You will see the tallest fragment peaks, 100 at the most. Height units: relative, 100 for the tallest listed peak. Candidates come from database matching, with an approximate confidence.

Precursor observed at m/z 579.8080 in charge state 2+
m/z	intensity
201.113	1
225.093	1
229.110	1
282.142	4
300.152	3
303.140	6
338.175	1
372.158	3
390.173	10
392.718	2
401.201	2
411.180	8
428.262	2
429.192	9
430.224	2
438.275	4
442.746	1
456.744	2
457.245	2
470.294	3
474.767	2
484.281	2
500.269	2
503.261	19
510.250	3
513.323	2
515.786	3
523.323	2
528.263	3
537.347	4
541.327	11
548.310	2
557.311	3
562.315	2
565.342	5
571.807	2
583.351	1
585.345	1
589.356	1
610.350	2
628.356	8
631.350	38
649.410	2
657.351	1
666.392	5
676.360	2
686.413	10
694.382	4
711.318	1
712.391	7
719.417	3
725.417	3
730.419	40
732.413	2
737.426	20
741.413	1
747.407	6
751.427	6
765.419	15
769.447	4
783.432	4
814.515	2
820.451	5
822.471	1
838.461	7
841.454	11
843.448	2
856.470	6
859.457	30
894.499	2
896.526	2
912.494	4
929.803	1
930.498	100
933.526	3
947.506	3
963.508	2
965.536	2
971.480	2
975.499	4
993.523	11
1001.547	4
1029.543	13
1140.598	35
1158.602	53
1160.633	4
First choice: EVAEVKISHF
Probability correct: 99%
Alternative assignments: none found
Modified residues: none | Calculated mass: 1157.6081 Da | Error: -5.7 ppm | Cleavages seen: 9 of 9 | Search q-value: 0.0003 | Protein: Abnormal spindle-like microcephaly-associated protein (ASPM, Q8IZT6) | Measured neutral mass: 1157.601 Da | Stretches of unproven order: none
Peak assignments:
- 930.498: y8
- 1158.602: precursor
- 730.419: y6
- 631.350: y5
- 859.457: y7
- 503.261: y4
- 1029.543: y9
- 993.523: b9
- 841.454: y7-H2O
- 390.173: y3
- 429.192: b4
- 411.180: b4-H2O
- 712.391: y6-H2O
- 838.461: b8-H2O
- 751.427: b7-H2O
- 303.140: y2
- 856.470: b8
- 912.494: y8-H2O
- 769.447: b7
- 282.142: b3-H2O
- 975.499: b9-H2O
- 510.250: b5-H2O
- 300.152: b3
- 372.158: y3-H2O
- 470.294: int EVKI
- 528.263: b5
- 430.224: y7 2+
- 457.245: y8-NH3 2+
- 401.201: a4
- 500.269: a5
- 965.536: a9
- 456.744: y8-H2O 2+
- 338.175: int ISH
- 225.093: int SH
- 229.110: b2

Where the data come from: The biological source of the sample is Homo sapiens. The sample: material: pleural effusion cells; clinical group: epithelioid malignant pleural mesothelioma; extract: HLA class I peptides (W6/32 immunoprecipitation). The samples were not digested with a protease. Spectrometer: Bruker Daltonics timsTOF series.